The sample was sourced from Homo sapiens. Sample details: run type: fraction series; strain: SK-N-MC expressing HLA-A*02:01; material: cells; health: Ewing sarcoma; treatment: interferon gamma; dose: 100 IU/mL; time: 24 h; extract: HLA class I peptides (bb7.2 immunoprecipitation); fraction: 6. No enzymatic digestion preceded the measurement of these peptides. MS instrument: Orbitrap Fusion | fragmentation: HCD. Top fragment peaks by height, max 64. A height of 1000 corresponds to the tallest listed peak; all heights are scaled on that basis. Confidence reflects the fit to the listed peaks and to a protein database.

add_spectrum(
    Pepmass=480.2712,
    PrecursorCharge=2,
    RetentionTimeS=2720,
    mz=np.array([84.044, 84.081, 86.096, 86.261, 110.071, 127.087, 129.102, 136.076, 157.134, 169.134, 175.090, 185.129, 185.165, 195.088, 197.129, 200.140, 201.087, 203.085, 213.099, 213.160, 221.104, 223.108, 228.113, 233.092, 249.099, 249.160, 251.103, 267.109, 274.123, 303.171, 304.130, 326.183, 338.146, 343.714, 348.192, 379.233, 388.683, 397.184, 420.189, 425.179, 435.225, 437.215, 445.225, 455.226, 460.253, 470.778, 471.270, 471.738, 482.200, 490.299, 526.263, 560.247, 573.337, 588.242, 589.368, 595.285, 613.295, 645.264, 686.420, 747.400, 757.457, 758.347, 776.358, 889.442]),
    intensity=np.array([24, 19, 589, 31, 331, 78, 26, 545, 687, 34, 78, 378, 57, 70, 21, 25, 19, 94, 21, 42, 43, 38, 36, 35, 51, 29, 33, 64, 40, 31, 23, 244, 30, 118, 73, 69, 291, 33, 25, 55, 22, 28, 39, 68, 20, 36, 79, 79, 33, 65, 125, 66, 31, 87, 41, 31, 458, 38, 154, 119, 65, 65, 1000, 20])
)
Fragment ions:
* 86.096 = immonium L/I
* 175.090 = a2
* 203.085 = b2
* 274.123 = b3
* 343.714 = y6++
* 379.233 = y7++
* 471.270 = precursor-H2O++
* 490.299 = y4
* 589.368 = y5
* 686.420 = y6
* 757.457 = y7
Peptide call: AMAPVTTRI
P(correct): 95%
Modifications: none; Elemental formula: C41H74N12O12S; Calculated monoisotopic mass: 958.5270 Da; Bonds covered: 4 of 8; Protein match: Nuclear respiratory factor 1 (NRF1, Q16656); Residues: 476-484
Apparently also in the isolation window: ALYSAEHGL/2 at m/z 480.74, with b2 185.129, y3 326.183, b3 348.192, b4 435.225, y4 455.226, y5 526.263, y6 613.295, y7 776.358, y8 889.442